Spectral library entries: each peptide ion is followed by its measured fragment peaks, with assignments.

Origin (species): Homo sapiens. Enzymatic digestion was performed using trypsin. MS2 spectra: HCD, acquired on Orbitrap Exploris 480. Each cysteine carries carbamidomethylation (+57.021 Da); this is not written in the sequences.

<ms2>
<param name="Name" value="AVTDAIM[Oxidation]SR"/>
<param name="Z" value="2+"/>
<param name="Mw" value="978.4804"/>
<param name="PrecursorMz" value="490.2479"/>
<mz>120.081 129.102 130.086 136.076 143.118 147.113 149.045 155.082 171.113 173.129 183.149 186.124 217.082 220.108 227.296 233.165 235.156 261.160 288.119 318.145 400.985 401.984 402.983 404.185 409.186 417.727 418.996 419.995 420.992 522.271 540.216 593.307 604.265 624.307 627.827 628.328 631.286 708.334 745.384 809.382</mz>
<int>438 121 111 135 576 103 89 129 239 61 76 113 95 105 936 357 71 116 61 68 104 367 64 91 64 150 288 1000 191 110 58 262 199 99 70 74 58 183 232 489</int>
<ion>"" "" "" "" "a_2+" "" "" "" "b_2+" "" "" "" "" "" "" "" "" "" "TDA internal" "" "" "" "" "" "y_3+" "" "" "" "" "y_4+" "" "y_5+" "" "" "" "" "" "y_6+" "y_7-CH4SO+" "y_7+"</ion>
</ms2>
Confidence in the match: 99%

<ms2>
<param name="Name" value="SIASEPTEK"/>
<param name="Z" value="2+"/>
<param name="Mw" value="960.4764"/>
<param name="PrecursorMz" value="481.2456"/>
<mz>128.107 129.102 147.113 173.129 199.108 201.124 227.297 258.145 270.109 272.161 276.156 310.140 328.150 381.188 444.213 456.246 474.256 585.288 597.252 603.299 615.261 690.331 743.358 761.368</mz>
<int>19 15 18 1000 12 225 58 15 10 29 19 13 20 11 13 28 214 25 12 27 14 141 41 726</int>
<ion>"" "y_1-H2O+" "y_1+" "a_2+" "PT internal" "b_2+" "" "y_2-H2O+" "" "b_3+" "y_2+" "EPT-H2O internal" "EPT internal" "y_7++" "" "y_4-H2O+" "y_4+" "b_6+" "" "y_5+" "" "y_6+" "y_7-H2O+" "y_7+"</ion>
</ms2>
Confidence in the match: 99%